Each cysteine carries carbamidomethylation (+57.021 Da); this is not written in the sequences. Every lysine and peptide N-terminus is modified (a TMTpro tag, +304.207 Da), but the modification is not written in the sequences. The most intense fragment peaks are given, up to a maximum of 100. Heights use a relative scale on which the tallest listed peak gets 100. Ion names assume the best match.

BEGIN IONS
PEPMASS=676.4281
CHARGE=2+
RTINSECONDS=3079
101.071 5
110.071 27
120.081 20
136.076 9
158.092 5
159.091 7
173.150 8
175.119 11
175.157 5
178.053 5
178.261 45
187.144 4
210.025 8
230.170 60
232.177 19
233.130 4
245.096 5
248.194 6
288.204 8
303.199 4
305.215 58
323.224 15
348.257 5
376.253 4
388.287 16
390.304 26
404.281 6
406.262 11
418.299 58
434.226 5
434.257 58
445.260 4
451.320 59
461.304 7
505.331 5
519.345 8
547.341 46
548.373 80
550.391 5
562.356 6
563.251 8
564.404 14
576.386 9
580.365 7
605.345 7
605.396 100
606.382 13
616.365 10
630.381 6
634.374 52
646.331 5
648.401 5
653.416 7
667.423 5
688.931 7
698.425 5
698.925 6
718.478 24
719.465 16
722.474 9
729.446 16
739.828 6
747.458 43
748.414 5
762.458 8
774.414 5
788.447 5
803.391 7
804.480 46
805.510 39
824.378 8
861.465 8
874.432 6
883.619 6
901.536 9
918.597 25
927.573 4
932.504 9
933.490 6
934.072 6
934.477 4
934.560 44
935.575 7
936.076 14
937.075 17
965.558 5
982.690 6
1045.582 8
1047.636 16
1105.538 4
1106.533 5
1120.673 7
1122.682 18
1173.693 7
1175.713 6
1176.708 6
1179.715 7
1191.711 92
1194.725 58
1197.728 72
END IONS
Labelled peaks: y1 = 451.32, y2 = 548.37, y3 = 605.40, y4 = 718.48, y5 = 805.51, y6 = 918.60, b1 = 434.26, b2 = 547.34, b3 = 634.37, b4 = 747.46, b5 = 804.48, b6 = 901.54, b3-H2O = 616.37, b4-H2O = 729.45, a1 = 406.26, a2 = 519.35, a3 = 606.38, a4 = 719.47, p-H2O²⁺ = 667.42, cleaved tag = 305.22
Proposed peptide: ELSLGPK
Confidence in the match: secure
Other candidates: -
Modifications: only the fixed ones | Formula: C49[13C]14H108N10[15N]4O17 | Monoisotopic mass: 1350.8368 Da | Precursor error: +3.6 ppm | Share of listed intensity explained: 41% | Backbone bonds with an ion: 6 of 6 | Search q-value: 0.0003 | Order not shown by the fragments: none

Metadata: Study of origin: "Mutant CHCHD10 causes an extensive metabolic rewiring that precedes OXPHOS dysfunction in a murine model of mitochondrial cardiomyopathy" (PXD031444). The sample under study is from Mus musculus. Recorded for this sample: material: heart. Proteins were cut into peptides with trypsin. The instrument in this experiment was Orbitrap Fusion Lumos; ions were fragmented by HCD.